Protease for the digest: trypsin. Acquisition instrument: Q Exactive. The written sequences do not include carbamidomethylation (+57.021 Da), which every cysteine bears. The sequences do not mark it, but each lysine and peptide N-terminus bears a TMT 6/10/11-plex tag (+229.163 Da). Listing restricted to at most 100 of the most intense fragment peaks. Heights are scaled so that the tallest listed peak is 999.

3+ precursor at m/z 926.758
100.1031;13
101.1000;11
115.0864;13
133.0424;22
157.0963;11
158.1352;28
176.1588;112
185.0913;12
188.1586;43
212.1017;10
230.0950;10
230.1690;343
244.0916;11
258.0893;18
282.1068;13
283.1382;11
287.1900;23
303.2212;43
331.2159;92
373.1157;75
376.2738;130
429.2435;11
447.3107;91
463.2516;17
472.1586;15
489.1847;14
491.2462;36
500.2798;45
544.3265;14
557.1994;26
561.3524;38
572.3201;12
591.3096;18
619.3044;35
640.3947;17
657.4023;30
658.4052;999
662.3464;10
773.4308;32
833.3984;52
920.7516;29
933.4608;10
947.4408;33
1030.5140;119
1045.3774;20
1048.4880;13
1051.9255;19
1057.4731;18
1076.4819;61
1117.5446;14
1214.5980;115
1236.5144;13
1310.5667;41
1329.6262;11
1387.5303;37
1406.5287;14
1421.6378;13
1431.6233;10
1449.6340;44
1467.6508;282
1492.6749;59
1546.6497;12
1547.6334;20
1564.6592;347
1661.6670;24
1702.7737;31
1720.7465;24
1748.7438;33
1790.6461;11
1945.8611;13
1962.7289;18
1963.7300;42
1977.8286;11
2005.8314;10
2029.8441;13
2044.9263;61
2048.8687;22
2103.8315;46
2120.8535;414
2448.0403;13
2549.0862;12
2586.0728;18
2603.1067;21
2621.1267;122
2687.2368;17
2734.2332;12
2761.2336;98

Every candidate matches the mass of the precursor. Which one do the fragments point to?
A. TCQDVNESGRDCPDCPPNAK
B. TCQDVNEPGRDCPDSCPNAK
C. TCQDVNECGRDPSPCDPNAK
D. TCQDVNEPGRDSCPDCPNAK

Choice C, TCQDVNECGRDPSPCDPNAK. Matched ions (b and y): 17 for A, 16 for B, 26 for C and 18 for D.

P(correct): 0.99
Identified fragments: 376.2738 (y1+), 447.3107 (y2+), 561.3524 (y3+), 658.4052 (y4+), 773.4308 (y5+), 933.4608 (y6+), 1030.5140 (y7+), 1117.5446 (y8+), 1214.5980 (y9+), 1329.6262 (y10+), 1702.7737 (y13+), 1945.8611 (y15+), 2044.9263 (y16+), 2448.0403 (y19+), 331.2159 (b1+), 491.2462 (b2+), 619.3044 (b3+), 833.3984 (b5+), 947.4408 (b6+), 1076.4819 (b7+), 1236.5144 (b8+), 1449.6340 (b10+), 1564.6592 (b11+), 1748.7438 (b13+), 2005.8314 (b15+), 2120.8535 (b16+), 544.3265 (y3-NH3+), 640.3947 (y4-H2O+), 1431.6233 (b10-H2O+), 1546.6497 (b11-H2O+), 1547.6334 (b11-NH3+), 2103.8315 (b16-NH3+), 1051.9255 (b16-H2O++), 303.2212 (a1+), 463.2516 (a2+), 591.3096 (a3+), 1048.4880 (a7+), 1421.6378 (a10+), 1720.7465 (a13+), 1977.8286 (a15+), 920.7516 (prec-H2O+++), 157.0963 (int. PS-CO), 185.0913 (int. PS), 212.1017 (int. PN), 230.0950 (int. PC-CO), 244.0916 (int. QD), 258.0893 (int. PC), 283.1382 (int. PNA), 373.1157 (int. PCD), 489.1847 (int. CGRD), 557.1994 (int. PSPCD), 133.0424 (imm. C(cam)), 230.1690 (intact tag)